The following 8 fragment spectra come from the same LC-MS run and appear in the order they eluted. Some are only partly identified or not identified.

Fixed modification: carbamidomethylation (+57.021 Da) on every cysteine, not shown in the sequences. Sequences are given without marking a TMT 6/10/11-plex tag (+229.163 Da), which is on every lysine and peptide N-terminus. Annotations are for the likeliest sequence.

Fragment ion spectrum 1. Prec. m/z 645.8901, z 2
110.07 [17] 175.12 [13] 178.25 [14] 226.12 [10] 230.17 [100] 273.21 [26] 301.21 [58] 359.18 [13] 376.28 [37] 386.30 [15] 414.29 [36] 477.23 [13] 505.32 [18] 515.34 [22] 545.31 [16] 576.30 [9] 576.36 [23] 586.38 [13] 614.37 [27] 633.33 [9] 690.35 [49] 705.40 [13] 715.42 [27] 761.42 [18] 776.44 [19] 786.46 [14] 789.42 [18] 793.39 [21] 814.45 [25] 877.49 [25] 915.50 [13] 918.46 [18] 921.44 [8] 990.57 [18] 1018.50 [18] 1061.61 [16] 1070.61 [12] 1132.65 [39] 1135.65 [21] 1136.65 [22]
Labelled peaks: {"y1 +K": 376.28, "y2 +E": 505.32, "y3 +A": 576.36, "b5": 715.42, "b6 +A": 786.46, "b7 +E": 915.50, "intact tag": 230.17}
Sequence: IGSDLAEK - toss-up, 60% / other - toss-up, 40%

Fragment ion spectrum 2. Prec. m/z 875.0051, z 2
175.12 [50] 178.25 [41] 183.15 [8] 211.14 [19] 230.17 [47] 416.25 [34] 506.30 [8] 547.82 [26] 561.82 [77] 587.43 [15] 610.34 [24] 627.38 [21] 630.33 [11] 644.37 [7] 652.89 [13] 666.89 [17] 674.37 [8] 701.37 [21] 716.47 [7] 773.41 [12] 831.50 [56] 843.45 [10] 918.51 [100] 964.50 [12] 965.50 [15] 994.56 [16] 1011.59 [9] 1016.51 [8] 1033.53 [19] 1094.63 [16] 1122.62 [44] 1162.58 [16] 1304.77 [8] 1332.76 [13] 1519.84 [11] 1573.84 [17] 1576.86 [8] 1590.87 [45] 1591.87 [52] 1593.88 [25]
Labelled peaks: {"y1 +R": 175.12, "y5": 627.38, "y7 +YQ": 918.51, "y8 +D": 1033.53, "y9 +E": 1162.58, "b1 +K": 587.43, "b2 +E": 716.47, "b3 +D": 831.50, "b4 +Y": 994.56, "b5 +Q": 1122.62, "b5^2+": 561.82, "b6^2+ +P": 610.34, "b7 +L": 1332.76, "b7^2+": 666.89, "y8-17": 1016.51, "a5": 1094.63, "a7": 1304.77, "int. PL-28": 183.15, "int. PL": 211.14, "intact tag": 230.17}
Sequence: KEDYQPLIER - near certain, 99%

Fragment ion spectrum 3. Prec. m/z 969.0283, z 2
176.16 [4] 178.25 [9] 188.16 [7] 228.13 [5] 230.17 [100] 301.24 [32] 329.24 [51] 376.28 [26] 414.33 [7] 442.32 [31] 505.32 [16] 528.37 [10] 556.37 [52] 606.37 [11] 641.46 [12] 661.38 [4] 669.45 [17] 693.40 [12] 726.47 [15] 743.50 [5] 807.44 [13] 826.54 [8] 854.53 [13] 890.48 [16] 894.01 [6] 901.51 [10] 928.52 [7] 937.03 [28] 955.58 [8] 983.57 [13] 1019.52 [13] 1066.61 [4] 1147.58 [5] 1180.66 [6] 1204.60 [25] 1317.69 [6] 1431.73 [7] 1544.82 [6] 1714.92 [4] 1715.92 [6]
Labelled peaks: {"y1 +K": 376.28, "y2 +E": 505.32, "y3 +T": 606.37, "y4 +S": 693.40, "y5 +N": 807.44, "b1 +V": 329.24, "b2 +L": 442.32, "b3 +N": 556.37, "b4 +L": 669.45, "b5 +G": 726.47, "b6 +Q": 854.53, "b7 +E": 983.57, "y6-64": 890.48, "y7-64": 1019.52, "y8-64": 1147.58, "y9-64": 1204.60, "y10-64": 1317.69, "y11-64": 1431.73, "y12-64": 1544.82, "b8-64": 1066.61, "b9-64": 1180.66, "a1": 301.24, "a2": 414.33, "a3": 528.37, "a4": 641.46, "a6": 826.54, "a7": 955.58, "precursor-64^2+": 937.03, "int. LN": 228.13, "intact tag": 230.17}
Sequence: VLNLGQEM[Oxidation]NSTEK - near certain, 99%

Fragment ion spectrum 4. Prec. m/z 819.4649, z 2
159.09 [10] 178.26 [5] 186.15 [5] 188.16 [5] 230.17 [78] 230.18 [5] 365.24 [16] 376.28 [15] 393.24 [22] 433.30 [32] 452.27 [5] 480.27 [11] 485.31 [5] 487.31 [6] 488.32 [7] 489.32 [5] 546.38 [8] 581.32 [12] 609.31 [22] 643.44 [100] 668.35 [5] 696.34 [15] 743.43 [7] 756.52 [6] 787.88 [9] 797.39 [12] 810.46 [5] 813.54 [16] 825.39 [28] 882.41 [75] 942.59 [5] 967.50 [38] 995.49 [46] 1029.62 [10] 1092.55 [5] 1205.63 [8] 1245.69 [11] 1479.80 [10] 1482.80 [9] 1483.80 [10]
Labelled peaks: {"y1 +K": 376.28, "y2 +G": 433.30, "y3 +L": 546.38, "y4 +P": 643.44, "y5 +L": 756.52, "y6 +G": 813.54, "y7 +E": 942.59, "y8 +S": 1029.62, "y10 +SE": 1245.69, "b1 +Y": 393.24, "b2 +S": 480.27, "b3 +E": 609.31, "b4 +S": 696.34, "b5 +E": 825.39, "b6 +G": 882.41, "b7 +L": 995.49, "b8 +P": 1092.55, "b9 +L": 1205.63, "a1": 365.24, "a2": 452.27, "a3": 581.32, "a4": 668.35, "a5": 797.39, "a7": 967.50, "precursor-18^2+": 810.46, "intact tag": 230.17}
Sequence: YSESEGLPLGK - near certain, 99%

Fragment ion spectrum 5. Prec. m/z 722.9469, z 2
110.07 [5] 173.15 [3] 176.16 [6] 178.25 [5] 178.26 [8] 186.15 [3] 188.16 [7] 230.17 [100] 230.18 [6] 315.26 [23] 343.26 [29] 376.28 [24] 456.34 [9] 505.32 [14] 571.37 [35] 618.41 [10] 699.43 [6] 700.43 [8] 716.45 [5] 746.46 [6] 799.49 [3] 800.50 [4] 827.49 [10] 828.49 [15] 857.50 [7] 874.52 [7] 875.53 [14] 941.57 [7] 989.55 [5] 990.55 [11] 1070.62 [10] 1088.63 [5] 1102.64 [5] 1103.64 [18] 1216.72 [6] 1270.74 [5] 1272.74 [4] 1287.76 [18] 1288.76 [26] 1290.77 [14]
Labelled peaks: {"y1 +K": 376.28, "y2 +E": 505.32, "y3 +L": 618.41, "y4 +Q": 746.46, "y5 +Q": 874.52, "y6 +D": 989.55, "y7 +L": 1102.64, "b1 +I": 343.26, "b2 +L": 456.34, "b3 +D": 571.37, "b4 +Q": 699.43, "b5 +Q": 827.49, "y5-17": 857.50, "a1": 315.26, "a5": 799.49, "intact tag": 230.17}
Sequence: ILDQQLEK - near certain, 99%

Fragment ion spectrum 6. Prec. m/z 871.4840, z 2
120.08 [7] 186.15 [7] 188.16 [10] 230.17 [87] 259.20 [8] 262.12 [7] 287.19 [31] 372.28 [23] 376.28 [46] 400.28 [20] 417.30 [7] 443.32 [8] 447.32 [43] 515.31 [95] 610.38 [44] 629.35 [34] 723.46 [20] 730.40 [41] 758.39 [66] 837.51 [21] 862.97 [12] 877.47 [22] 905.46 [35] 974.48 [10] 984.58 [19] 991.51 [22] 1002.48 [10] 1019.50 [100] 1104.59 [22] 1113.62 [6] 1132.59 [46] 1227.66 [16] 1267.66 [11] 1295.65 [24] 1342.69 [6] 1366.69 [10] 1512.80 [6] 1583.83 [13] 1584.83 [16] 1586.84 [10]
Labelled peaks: {"y1 +K": 376.28, "y2 +A": 447.32, "y3 +Y": 610.38, "y4 +L": 723.46, "y5 +N": 837.51, "y6 +F": 984.58, "y7 +E": 1113.62, "y8 +N": 1227.66, "y9 +D": 1342.69, "b1 +G": 287.19, "b2 +L": 400.28, "b3 +D": 515.31, "b4 +N": 629.35, "b5 +E": 758.39, "b6 +F": 905.46, "b7 +N": 1019.50, "b8 +L": 1132.59, "b9 +Y": 1295.65, "b10 +A": 1366.69, "b7-17": 1002.48, "a1": 259.20, "a2": 372.28, "a5": 730.40, "a6": 877.47, "a7": 991.51, "a8": 1104.59, "a9": 1267.66, "precursor-17^2+": 862.97, "int. FN": 262.12, "imm. F": 120.08, "intact tag": 230.17}
Sequence: GLDNEFNLYAK - near certain, 99%

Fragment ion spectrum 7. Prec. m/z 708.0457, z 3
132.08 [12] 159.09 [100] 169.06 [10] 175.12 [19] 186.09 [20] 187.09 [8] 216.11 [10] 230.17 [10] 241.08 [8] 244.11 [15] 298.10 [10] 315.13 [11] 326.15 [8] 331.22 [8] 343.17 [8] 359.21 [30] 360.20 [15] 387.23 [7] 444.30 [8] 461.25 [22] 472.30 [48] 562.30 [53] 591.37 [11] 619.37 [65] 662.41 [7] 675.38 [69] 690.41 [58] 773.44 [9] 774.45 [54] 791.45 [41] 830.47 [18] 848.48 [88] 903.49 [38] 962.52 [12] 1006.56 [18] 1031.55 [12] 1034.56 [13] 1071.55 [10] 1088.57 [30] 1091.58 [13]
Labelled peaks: {"y1 +R": 175.12, "y3 +GQ": 360.20, "y4 +T": 461.25, "y5 +T": 562.30, "y6 +L": 675.38, "y7 +V": 774.45, "y8 +E": 903.49, "y9 +Q": 1031.55, "y10 +G": 1088.57, "b1 +E": 359.21, "b2 +L": 472.30, "b3 +F": 619.37, "b4 +A": 690.41, "b5 +T": 791.45, "b6 +G": 848.48, "b7 +W": 1034.56, "b8 +G": 1091.58, "y3-17": 343.17, "y10-17": 1071.55, "b5-18": 773.44, "b6-18": 830.47, "a1": 331.22, "a2": 444.30, "a3": 591.37, "a4": 662.41, "a7": 1006.56, "int. GQ": 186.09, "int. GW-28": 216.11, "int. GW": 244.11, "int. GQE": 315.13, "imm. W": 159.09, "intact tag": 230.17}
Sequence: ELFATGWGQEVLTTGQR - near certain, 99%

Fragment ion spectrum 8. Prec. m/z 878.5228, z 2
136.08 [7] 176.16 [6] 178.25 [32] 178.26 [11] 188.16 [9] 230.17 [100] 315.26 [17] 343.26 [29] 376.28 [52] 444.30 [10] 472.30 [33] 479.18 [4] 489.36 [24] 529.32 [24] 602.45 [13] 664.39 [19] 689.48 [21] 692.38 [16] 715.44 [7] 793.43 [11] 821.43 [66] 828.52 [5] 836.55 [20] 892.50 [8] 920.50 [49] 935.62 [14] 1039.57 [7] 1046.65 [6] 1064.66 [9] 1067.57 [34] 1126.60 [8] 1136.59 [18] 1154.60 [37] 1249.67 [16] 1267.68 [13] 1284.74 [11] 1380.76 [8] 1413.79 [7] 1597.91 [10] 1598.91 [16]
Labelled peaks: {"y1 +K": 376.28, "y2 +I": 489.36, "y3 +L": 602.45, "y4 +S": 689.48, "y5 +F": 836.55, "y6 +V": 935.62, "y7 +E": 1064.66, "y9 +GY": 1284.74, "y10 +E": 1413.79, "b1 +L": 343.26, "b2 +E": 472.30, "b3 +G": 529.32, "b4 +Y": 692.38, "b5 +E": 821.43, "b6 +V": 920.50, "b7 +F": 1067.57, "b8 +S": 1154.60, "b9 +L": 1267.68, "b10 +I": 1380.76, "y7-18": 1046.65, "b8-18": 1136.59, "b9-18": 1249.67, "a1": 315.26, "a2": 444.30, "a4": 664.39, "a5": 793.43, "a6": 892.50, "a7": 1039.57, "a8": 1126.60, "int. EGYE": 479.18, "imm. Y": 136.08, "intact tag": 230.17}
Sequence: LEGYEVFSLIK - near certain, 99%

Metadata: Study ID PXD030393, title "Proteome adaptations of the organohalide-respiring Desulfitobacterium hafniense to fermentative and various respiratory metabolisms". Taxon: Desulfitobacterium hafniense DCB-2. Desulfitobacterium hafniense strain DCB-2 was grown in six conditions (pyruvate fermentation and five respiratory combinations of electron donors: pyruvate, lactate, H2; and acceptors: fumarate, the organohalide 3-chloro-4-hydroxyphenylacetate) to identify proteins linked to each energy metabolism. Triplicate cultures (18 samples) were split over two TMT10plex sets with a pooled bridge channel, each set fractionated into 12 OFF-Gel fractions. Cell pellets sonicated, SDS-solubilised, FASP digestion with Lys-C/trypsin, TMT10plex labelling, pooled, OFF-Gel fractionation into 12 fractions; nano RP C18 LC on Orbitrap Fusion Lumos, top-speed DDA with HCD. The sample: strain: DCB-2; material: cells; extract: OFF-Gel peptide fraction; fraction: 02. Enzymatic digestion was performed using trypsin. Instrument: Orbitrap Fusion Lumos (fragmentation by HCD).